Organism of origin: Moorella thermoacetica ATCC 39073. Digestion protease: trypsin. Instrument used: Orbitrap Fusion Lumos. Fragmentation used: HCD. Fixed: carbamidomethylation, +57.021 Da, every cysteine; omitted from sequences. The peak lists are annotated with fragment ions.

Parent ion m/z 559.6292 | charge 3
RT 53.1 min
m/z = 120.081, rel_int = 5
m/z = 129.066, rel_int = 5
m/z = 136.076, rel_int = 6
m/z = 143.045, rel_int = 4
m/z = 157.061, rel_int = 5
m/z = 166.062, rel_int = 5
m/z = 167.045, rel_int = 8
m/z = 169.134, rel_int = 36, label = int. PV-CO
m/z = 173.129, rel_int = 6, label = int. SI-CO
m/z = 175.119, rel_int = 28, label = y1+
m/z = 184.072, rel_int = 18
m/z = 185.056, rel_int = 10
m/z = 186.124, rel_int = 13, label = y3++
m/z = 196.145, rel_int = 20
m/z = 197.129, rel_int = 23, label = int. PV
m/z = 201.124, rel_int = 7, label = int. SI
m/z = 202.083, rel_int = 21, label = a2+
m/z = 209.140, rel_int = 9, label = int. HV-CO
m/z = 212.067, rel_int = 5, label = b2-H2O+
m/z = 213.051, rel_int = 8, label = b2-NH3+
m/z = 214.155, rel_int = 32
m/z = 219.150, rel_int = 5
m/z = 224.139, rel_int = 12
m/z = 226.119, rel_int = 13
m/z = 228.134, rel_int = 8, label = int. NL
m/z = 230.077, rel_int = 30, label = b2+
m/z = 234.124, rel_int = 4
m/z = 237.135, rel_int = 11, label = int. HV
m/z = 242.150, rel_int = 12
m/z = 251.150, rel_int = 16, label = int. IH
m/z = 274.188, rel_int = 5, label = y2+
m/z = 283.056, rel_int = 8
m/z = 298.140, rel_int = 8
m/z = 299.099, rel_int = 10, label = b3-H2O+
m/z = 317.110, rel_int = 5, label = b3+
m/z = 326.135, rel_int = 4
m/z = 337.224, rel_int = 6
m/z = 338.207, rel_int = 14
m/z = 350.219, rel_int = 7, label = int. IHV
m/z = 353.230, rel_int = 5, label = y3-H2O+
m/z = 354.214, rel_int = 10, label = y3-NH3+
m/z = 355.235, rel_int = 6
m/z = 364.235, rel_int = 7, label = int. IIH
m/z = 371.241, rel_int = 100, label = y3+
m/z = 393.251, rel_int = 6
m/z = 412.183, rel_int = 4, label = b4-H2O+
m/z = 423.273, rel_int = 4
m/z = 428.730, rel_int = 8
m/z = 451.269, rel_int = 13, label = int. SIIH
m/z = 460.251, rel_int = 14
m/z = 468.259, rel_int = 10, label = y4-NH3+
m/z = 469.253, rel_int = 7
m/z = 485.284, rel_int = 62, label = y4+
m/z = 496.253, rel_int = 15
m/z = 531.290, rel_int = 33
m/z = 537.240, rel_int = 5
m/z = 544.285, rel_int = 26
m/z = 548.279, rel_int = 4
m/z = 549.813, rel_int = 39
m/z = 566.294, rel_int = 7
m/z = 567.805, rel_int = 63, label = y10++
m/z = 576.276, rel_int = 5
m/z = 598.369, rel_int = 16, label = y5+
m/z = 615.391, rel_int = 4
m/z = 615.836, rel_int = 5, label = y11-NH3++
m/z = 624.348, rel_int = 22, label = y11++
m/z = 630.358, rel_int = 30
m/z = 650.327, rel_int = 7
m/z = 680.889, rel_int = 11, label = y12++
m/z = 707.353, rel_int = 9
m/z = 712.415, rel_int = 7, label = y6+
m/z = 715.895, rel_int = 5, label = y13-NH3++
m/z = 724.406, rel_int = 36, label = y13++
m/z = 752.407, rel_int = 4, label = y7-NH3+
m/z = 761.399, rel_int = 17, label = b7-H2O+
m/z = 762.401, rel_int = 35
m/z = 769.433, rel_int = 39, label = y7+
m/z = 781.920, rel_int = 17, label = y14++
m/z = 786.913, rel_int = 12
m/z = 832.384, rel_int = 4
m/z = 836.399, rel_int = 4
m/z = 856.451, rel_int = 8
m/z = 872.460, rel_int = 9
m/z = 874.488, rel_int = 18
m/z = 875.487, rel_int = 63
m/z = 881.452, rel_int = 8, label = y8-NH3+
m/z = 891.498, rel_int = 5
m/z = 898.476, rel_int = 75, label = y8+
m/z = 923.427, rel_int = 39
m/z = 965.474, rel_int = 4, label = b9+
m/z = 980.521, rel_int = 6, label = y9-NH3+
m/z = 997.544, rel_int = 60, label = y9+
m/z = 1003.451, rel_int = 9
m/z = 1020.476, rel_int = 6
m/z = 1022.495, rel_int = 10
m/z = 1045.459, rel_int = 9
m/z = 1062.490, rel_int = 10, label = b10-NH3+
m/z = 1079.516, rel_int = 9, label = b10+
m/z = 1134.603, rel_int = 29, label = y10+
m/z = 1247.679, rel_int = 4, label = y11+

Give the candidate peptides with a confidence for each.
NDSIIHVEGNLNPVR
Confidence in the match: secure, 99%
Another precursor seems to contribute: QILMVAGVER (2+, m/z 558.32): 242.15 b2+, 355.24 b3+, 460.25 y4+, 531.29 y5+, 630.36 y6+, 874.49 y8+